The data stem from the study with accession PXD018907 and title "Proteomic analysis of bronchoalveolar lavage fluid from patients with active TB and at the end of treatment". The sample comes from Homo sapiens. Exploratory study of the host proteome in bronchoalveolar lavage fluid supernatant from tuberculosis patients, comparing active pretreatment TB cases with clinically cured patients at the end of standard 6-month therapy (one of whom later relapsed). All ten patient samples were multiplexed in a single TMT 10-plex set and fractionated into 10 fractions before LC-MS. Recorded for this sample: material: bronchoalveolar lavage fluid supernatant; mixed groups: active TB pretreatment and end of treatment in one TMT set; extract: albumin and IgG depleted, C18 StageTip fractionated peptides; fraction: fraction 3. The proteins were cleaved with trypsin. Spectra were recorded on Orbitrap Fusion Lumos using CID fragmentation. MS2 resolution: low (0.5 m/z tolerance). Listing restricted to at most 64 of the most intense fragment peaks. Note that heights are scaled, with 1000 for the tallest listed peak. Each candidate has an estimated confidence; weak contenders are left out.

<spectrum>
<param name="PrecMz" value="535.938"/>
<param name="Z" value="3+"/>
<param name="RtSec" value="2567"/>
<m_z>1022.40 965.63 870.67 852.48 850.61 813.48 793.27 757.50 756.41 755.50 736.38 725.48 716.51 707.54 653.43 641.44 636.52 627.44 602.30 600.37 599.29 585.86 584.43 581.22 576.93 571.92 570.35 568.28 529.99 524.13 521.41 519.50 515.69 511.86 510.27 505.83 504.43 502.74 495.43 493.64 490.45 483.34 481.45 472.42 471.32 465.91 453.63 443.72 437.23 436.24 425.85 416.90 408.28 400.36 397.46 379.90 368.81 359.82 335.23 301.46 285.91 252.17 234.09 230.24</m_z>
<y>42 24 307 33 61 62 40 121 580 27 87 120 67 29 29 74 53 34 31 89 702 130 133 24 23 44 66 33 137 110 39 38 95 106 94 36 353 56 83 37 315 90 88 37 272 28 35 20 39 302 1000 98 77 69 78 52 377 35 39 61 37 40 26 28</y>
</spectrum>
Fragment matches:
y2 +C(+57.02)R: 335.23
y3 +T: 436.24
y4 +Y: 599.29
y5 +H: 736.38
y5++: 368.81
y7++ +GG: 425.85
y8++ +D: 483.34
y9 +G: 1022.40
y9++: 511.86
y10++ +L: 568.28
y12++ +VA: 653.43
b2 +(+229.16)-AV: 400.36
b3 +A: 471.32
b4 +L: 584.43
b5 +G: 641.44
b6 +D: 756.41
b7 +G: 813.48
b8 +G: 870.67
b9++ +H: 504.43
b10++ +Y: 585.86
b11++ +T: 636.52
b12++ +C(+57.02): 716.51
y7-H2O++: 416.90
b8-H2O: 852.48
b9-H2O++: 495.43
parent-H2O+++: 529.99
y3 isotope: 437.23
b3 isotope: 472.42
y4 isotope: 600.37
b6 isotope: 757.50
First choice: (+229.16)-AVALGDGGHYTC(+57.02)R
ID confidence: confident
Chemical formula: C65[13C]4H109N20[15N]O21S
Monoisotopic mass: 1604.7932 Da
Explained intensity: 74%
Backbone bonds with an ion: 12 of 12
Source protein: Alpha-1B-glycoprotein (A1BG, P04217)
Residues: 268-280
Organism: Homo sapiens
Neutral mass: 1604.792 Da
Termini: one end was not made by the enzyme
Residues whose order the peaks leave open: none